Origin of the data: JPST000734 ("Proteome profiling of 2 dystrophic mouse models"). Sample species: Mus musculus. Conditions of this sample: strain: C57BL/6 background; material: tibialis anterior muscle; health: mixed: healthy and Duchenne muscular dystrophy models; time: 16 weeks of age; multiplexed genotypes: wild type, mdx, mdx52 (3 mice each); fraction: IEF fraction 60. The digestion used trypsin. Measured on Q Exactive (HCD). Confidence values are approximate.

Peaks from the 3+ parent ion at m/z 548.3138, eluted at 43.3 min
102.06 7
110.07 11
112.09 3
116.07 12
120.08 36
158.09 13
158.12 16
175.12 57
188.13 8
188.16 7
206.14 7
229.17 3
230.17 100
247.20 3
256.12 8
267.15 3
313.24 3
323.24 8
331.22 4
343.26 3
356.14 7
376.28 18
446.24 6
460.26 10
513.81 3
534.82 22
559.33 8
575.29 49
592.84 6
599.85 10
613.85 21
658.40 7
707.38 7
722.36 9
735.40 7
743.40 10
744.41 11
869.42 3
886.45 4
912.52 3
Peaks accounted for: 175.12 is y1, 534.82 is y6++, 331.22 is b1, 460.26 is b2, 575.29 is b3, 722.36 is b4, 869.42 is b5, 613.85 is b6++, 158.09 is y1-NH3, 102.06 is immonium E, 112.09 is immonium R-NH3, 120.08 is immonium F, 230.17 is whole tag
Putative peptide: (tmt)-TEDFFK(tmt)LER (confidence 0.99)
Elemental formula: C70[13C]8H121N15[15N]2O21; Monoisotopic mass: 1641.9132 Da; Precursor error: +3.9 ppm; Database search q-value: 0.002